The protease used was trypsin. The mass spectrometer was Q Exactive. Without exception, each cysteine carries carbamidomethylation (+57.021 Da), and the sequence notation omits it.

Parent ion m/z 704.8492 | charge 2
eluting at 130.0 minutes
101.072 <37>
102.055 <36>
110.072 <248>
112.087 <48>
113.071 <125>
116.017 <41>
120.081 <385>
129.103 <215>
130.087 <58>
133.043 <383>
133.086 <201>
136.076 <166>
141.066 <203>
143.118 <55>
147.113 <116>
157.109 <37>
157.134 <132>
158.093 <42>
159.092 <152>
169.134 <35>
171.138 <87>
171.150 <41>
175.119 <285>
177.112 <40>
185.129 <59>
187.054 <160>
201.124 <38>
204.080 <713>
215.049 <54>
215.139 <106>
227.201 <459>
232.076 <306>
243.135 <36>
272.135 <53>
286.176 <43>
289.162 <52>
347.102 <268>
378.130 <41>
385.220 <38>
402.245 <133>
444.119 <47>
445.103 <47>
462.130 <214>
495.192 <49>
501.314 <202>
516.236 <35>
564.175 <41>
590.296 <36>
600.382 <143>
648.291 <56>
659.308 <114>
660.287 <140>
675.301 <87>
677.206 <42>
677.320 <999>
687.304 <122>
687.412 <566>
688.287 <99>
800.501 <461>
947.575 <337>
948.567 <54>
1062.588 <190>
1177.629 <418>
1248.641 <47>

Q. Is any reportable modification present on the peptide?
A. None.

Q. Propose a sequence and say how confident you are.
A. CADDFLSVVLNR - confident, 99%

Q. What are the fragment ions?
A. 112.087 Imm-R-NH3, 120.081 Imm-F, 133.043 a1, 157.109 y1-H2O, 158.093 y1-NH3, 175.119 y1, 201.124 int(LS), 204.080 a2, 232.076 b2, 272.135 y2-NH3, 286.176 int(SVV), 289.162 y2, 347.102 b3, 378.130 int(DDF), 385.220 y3-NH3, 402.245 y3, 444.119 b4-H2O, 462.130 b4, 501.314 y4, 600.382 y5, 687.412 y6, 800.501 y7, 947.575 y8, 1062.588 y9, 1177.629 y10, 1248.641 y11